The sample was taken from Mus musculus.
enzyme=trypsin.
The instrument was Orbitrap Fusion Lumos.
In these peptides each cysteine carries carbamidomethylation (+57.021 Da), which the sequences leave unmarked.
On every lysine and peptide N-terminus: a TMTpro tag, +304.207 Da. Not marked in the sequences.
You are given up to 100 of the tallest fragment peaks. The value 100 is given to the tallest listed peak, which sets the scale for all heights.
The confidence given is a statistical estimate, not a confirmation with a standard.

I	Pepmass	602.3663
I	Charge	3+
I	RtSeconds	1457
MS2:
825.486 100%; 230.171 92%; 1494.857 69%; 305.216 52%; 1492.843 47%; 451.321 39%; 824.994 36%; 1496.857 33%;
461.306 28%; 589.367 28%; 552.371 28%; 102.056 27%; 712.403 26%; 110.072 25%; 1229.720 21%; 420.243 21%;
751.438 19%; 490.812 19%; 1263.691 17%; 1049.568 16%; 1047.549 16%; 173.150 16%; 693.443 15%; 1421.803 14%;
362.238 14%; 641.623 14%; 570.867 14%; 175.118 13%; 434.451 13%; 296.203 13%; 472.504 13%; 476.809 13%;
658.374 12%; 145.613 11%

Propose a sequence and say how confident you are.
DKGAICTK 99%

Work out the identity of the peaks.
451.321 = y1, 552.371 = y2, 712.403 = y3, 825.486 = y4, 420.243 = b1, 490.812 = b4²⁺, 305.216 = intact tag

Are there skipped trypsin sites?
1, after K2.

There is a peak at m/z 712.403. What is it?
For m/z 712.403, the assignment is y3: the last 3 residues (CTK), charge 1+.

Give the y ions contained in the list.
y1, y2, y3 and y4.